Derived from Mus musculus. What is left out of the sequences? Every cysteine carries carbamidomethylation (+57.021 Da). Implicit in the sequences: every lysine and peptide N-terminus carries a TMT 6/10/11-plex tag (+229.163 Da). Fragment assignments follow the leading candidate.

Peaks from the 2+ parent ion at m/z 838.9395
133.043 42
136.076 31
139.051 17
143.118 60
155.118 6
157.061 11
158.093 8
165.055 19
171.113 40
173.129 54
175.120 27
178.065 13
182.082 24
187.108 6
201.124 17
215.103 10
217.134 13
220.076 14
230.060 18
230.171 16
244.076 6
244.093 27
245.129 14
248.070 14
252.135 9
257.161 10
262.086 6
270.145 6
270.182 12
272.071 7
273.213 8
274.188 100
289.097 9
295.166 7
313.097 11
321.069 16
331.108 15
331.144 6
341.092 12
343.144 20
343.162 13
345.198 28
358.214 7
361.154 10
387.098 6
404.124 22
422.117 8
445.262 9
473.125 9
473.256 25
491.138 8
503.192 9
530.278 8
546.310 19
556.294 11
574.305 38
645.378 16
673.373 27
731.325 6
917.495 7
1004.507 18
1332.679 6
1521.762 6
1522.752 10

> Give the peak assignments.
y1-NH3 at 158.09, y1 at 175.12, intact tag at 230.17, y2-NH3 at 257.16, y2 at 274.19, b1 at 345.20, int PFL at 358.21, a2 at 445.26, b2 at 473.26, a3 at 546.31, b3-H2O at 556.29, b3 at 574.31, a4 at 645.38, b4 at 673.37, int PFLEED at 731.33, b6 at 917.50, y8 at 1004.51, y11 at 1332.68

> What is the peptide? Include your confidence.
1. N(deam)QTVPFLEEDVR (prob. 99%)

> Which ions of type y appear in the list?
y1, y2, y8 and y11.

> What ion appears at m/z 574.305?
The identity of the m/z 574.305 peak is b3: the first 3 residues (NQT), charge 1+.

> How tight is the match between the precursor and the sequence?
Error +1.5 ppm vs. calculated m/z 838.9383.